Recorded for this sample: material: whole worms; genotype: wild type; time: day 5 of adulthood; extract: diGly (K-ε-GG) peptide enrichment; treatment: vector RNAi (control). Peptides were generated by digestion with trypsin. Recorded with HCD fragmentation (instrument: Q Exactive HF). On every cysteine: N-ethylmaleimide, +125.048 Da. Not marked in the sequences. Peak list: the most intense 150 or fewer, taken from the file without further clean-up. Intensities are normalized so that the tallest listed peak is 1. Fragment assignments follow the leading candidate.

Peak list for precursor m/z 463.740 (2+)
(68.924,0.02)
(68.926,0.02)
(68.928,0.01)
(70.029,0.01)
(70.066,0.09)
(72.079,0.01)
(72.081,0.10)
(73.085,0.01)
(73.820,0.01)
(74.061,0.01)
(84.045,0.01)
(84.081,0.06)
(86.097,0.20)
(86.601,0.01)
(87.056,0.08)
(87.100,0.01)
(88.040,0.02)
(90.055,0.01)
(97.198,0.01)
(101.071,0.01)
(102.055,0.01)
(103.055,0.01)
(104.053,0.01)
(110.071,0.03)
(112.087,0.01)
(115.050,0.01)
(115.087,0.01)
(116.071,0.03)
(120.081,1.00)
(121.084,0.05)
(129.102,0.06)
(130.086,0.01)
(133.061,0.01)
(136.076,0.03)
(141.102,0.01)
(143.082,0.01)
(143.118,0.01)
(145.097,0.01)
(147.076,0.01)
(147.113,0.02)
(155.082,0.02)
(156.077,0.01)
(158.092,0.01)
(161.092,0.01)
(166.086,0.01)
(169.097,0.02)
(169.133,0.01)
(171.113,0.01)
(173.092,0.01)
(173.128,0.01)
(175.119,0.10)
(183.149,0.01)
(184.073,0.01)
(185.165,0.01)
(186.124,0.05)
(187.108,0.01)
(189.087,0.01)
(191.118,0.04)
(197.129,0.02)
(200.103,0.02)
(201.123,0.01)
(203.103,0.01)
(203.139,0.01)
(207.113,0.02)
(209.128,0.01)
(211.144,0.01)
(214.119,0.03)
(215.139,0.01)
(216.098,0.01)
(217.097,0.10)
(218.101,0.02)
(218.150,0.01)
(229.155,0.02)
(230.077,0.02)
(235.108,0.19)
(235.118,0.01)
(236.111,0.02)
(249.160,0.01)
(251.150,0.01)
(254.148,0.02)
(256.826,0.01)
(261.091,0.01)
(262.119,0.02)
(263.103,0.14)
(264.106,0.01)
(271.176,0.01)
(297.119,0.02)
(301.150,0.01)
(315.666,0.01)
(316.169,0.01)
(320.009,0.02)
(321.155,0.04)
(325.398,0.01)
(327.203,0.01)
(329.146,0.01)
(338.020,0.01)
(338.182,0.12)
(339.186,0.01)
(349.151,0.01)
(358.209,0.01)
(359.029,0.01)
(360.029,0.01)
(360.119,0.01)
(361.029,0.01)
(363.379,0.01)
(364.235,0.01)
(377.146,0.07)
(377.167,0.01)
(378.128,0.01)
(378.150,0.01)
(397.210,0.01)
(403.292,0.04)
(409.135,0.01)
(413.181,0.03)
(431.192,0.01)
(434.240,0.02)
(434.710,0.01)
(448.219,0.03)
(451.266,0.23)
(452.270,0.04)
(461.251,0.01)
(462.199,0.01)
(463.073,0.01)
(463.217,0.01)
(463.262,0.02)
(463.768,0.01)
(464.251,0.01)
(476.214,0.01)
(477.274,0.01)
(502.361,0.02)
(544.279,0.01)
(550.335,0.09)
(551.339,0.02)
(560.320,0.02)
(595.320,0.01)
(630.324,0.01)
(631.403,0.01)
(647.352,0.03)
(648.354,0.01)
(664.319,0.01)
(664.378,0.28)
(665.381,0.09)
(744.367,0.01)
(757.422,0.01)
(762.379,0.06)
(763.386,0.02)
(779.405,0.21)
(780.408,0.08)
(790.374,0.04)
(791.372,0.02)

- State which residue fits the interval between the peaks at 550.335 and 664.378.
  That is a gap of 114.043, so it matches asparagine (N) (residue mass 114.043).

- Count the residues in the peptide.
  A total of 7 residues.

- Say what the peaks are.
  72.081 -> imm(V) | 73.085 -> imm(V) M+1 | 86.097 -> imm(L/I) | 87.056 -> imm(N) | 87.100 -> imm(L/I) M+1 | 88.040 -> imm(D) | 112.087 -> imm(R-NH3) | 120.081 -> imm(F) | 121.084 -> imm(F) M+1 | 136.076 -> imm(Y) | 158.092 -> y1-NH3 | 175.119 -> y1 | 186.124 -> internal NV-CO | 214.119 -> internal NV | 230.077 -> internal DN | 235.108 -> a2 | 236.111 -> a2 M+1 | 263.103 -> b2 | 264.106 -> b2 M+1 | 321.155 -> y2-NH3 | 327.203 -> internal NVI | 329.146 -> internal DNV | 338.182 -> y2 | 339.186 -> y2 M+1 | 349.151 -> a3 | 360.119 -> b3-NH3 | 377.146 -> b3 | 378.150 -> b3 M+1 | 434.240 -> y3-NH3 | 448.219 -> a4 | 451.266 -> y3 | 452.270 -> y3 M+1 | 476.214 -> b4 | 550.335 -> y4 | 551.339 -> y4 M+1 | 647.352 -> y5-NH3 | 648.354 -> y5-NH3 M+1 | 664.378 -> y5 | 665.381 -> y5 M+1 | 762.379 -> y6-NH3 | 763.386 -> y6-NH3 M+1 | 779.405 -> y6 | 780.408 -> y6 M+1

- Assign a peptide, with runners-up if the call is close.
  FDNVIYR
Assignment confidence: confident
Next best: none close

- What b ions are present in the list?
  b2, b3 and b4.

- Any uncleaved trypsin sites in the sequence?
  Zero.

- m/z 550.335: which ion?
  The ion y4 accounts for m/z 550.335: the last 4 residues (VIYR), charge 1+.

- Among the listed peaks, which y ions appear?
  y1, y2, y3, y4, y5 and y6.